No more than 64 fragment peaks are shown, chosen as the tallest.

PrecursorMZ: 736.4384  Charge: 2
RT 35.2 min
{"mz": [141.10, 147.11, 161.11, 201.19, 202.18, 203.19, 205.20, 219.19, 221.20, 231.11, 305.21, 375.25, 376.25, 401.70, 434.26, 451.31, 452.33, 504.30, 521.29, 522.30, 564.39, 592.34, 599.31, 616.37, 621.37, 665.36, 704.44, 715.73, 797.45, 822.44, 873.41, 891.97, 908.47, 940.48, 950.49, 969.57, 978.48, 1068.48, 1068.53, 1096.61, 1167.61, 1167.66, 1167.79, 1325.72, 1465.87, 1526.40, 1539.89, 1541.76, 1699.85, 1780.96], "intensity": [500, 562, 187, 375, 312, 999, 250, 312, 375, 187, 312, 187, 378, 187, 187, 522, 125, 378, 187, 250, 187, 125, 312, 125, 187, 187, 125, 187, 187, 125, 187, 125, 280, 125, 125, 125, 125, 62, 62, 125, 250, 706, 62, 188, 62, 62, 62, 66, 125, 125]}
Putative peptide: [iTRAQ8plex]-AQFEQLK[iTRAQ8plex], probability 85%
Molecular formula: C53[13C]14H110N16[15N]2O18
Precursor error: -2.3 ppm
Protein match: Plectin (PLEC, Q15149)
Location: 3463-3469
Taxon: Homo sapiens
Residues the ladder does not order: F3-Q5
Peaks accounted for:
  305.21 cleaved tag
  376.25 b1
  451.31 y1
  504.30 b2
  564.39 y2
  908.47 b5
  1096.61 y6

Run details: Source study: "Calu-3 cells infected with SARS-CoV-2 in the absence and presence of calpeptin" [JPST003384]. The sample comes from Homo sapiens. Recorded for this sample: strain: Calu-3; material: cells. Digestion of the proteins employed trypsin. Run on TripleTOF 5600.